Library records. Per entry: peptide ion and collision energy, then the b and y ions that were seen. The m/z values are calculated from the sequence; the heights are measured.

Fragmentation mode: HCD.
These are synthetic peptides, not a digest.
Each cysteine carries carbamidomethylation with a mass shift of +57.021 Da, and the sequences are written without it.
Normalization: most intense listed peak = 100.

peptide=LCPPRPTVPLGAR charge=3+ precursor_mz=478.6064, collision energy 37
175.119, 30 <y1>
246.156, 2 <y2>
257.161, 4 <y5^2>
274.122, 9 <b2>
303.178, 7 <y3>
405.745, 2 <y8^2>
483.796, 6 <y9^2>
513.314, 12 <y5>
532.322, 14 <y10^2>
566.321, 2 <b10^2>
580.849, 100 <y11^2>
630.350, 4 <b12^2>
660.864, 7 <y12^2>
810.483, 23 <y8>

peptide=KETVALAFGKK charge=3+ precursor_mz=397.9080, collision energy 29
147.113, 12 <y1>
166.618, 1 <y3^2>
240.152, 19 <y4^2>
258.145, 13 <b2>
265.153, 2 <b5^2>
275.208, 12 <y2>
275.671, 21 <y5^2>
321.695, 1 <b6^2>
332.229, 50 <y3>
357.213, 1 <b7^2>
359.193, 9 <b3>
367.732, 3 <y7^2>
417.266, 1 <y8^2>
458.261, 30 <b4>
459.258, 6 <b9^2>
467.790, 1 <y9^2>
479.298, 97 <y4>
523.306, 3 <b10^2>
529.298, 86 <b5>
532.311, 6 <y10^2>
550.335, 100 <y5>
642.382, 31 <b6>
663.419, 19 <y6>
713.419, 7 <b7>
734.456, 10 <y7>
833.524, 2 <y8>
860.488, 1 <b8>

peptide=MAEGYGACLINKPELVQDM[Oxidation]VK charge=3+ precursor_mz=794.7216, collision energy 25
147.113, 6 <y1>
203.085, 69 <b2>
332.127, 31 <b3>
389.149, 20 <b4>
393.217, 5 <y3>
508.244, 4 <y4>
537.779, 17 <y9^2>
552.212, 11 <b5>
601.826, 10 <y10^2>
636.302, 15 <y5>
658.848, 16 <y11^2>
703.334, 5 <b13^2>
715.390, 20 <y12^2>
735.371, 9 <y6>
771.932, 12 <y13^2>
851.947, 32 <y14^2>
887.466, 20 <y15^2>
915.976, 100 <y16^2>
977.497, 9 <y8>
997.508, 30 <y17^2>
1026.019, 71 <y18^2>
1074.550, 30 <y9>
1090.540, 66 <y19^2>
1126.058, 21 <y20^2>
1316.688, 6 <y11>

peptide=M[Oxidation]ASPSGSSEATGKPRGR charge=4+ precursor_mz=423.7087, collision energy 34
175.119, 3 <y1>
219.080, 25 <b2>
232.140, 2 <y2>
243.151, 4 <y4^2>
257.824, 2 <y7^3>
281.503, 2 <y8^3>
306.112, 10 <b3>
307.198, 2 <y5^2>
324.518, 1 <y9^3>
335.709, 19 <y6^2>
353.528, 3 <y10^3>
382.539, 1 <y11^3>
386.233, 44 <y7^2>
403.165, 1 <b4>
421.751, 100 <y8^2>
430.557, 1 <y13^3>
462.908, 9 <y14^3>
485.294, 7 <y4>
486.273, 46 <y9^2>
490.197, 2 <b5>
491.918, 1 <y15^3>
529.789, 48 <y10^2>
547.218, 4 <b6>
573.305, 12 <y11^2>
601.815, 20 <y12^2>
613.389, 1 <y5>
634.250, 2 <b7>
645.331, 30 <y13^2>
670.411, 2 <y6>
693.858, 2 <y14^2>
721.282, 1 <b8>
771.458, 1 <y7>
842.495, 1 <y8>

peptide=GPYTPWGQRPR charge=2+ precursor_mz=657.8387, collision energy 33
155.081, 75 <b2>
175.119, 50 <y1>
272.172, 45 <y2>
318.145, 56 <b3>
419.193, 43 <b4>
448.746, 99 <y7^2>
499.270, 38 <y8^2>
516.245, 4 <b5>
580.802, 8 <y9^2>
613.353, 20 <y5>
629.328, 21 <y10^2>
799.432, 15 <y6>
896.485, 100 <y7>
997.533, 14 <y8>
1043.506, 17 <b9>
1140.558, 6 <b10>
1160.596, 10 <y9>

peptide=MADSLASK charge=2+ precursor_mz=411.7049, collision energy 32
147.113, 20 <y1>
203.085, 24 <b2>
234.145, 58 <y2>
305.182, 58 <y3>
318.112, 3 <b3>
418.266, 12 <y4>
505.298, 39 <y5>
620.325, 71 <y6>
691.362, 100 <y7>

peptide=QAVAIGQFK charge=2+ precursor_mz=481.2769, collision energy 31
147.113, 40 <y1>
200.103, 24 <b2>
294.181, 36 <y2>
299.171, 18 <b3>
332.195, 4 <y6^2>
370.208, 11 <b4>
479.261, 100 <y4>
592.345, 58 <y5>
663.382, 97 <y6>
762.451, 48 <y7>
833.488, 11 <y8>

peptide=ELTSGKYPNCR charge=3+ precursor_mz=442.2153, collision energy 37
175.119, 23 <y1>
225.100, 4 <y3^2>
273.626, 9 <y4^2>
335.150, 10 <y2>
449.193, 12 <y3>
491.232, 9 <y8^2>
546.245, 100 <y4>
709.309, 57 <y5>
894.425, 9 <y7>